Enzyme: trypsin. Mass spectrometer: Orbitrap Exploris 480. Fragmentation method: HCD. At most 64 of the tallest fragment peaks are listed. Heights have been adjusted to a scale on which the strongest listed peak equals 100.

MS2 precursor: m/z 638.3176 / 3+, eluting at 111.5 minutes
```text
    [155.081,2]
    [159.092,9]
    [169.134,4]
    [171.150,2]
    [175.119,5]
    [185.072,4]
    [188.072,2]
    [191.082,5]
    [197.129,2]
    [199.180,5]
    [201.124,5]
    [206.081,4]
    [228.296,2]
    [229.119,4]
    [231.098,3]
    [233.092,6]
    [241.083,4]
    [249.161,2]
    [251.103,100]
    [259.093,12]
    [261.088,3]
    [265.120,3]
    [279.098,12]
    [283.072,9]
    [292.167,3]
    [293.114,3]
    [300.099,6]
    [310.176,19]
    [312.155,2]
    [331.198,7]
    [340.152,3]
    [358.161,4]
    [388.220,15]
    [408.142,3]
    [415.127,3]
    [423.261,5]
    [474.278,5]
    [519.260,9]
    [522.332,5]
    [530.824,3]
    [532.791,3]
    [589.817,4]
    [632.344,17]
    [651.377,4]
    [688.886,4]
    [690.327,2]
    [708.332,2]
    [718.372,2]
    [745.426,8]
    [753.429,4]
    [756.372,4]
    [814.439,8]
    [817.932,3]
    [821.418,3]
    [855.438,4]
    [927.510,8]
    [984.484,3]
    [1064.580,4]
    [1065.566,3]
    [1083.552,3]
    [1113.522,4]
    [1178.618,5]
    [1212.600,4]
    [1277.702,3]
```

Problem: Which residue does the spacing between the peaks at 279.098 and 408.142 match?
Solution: gap=129.044; residue=glutamate (E); residue mass=129.043

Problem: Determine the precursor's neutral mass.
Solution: From (m/z − 1.00728) × 3 we get 1911.931 Da.

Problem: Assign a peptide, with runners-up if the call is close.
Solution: DYEEVVNHLYEVLYK - near certain, 99%

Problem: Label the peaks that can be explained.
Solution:
m/z 310.176: y2
m/z 423.261: y3
m/z 522.332: y4
m/z 651.377: y5
m/z 814.439: y6
m/z 927.510: y7
m/z 1064.580: y8
m/z 532.791: y8++
m/z 1178.618: y9
m/z 589.817: y9++
m/z 1277.702: y10
m/z 688.886: y11++
m/z 817.932: y13++
m/z 279.098: b2
m/z 408.142: b3
m/z 292.167: y2-H2O
m/z 261.088: b2-H2O
m/z 251.103: a2
m/z 201.124: internal EV-CO
m/z 229.119: internal EV
m/z 231.098: internal EE-CO
m/z 241.083: internal EE-H2O
m/z 259.093: internal EE
m/z 265.120: internal YE-CO
m/z 293.114: internal YE
m/z 340.152: internal EEV-H2O
m/z 358.161: internal EEV
Probably mixed in: KPVALLMHGLLGSADDWLLMGPSK (4+), giving y3 331.198, y4 388.220, y5 519.260, y6 632.344, y7 745.426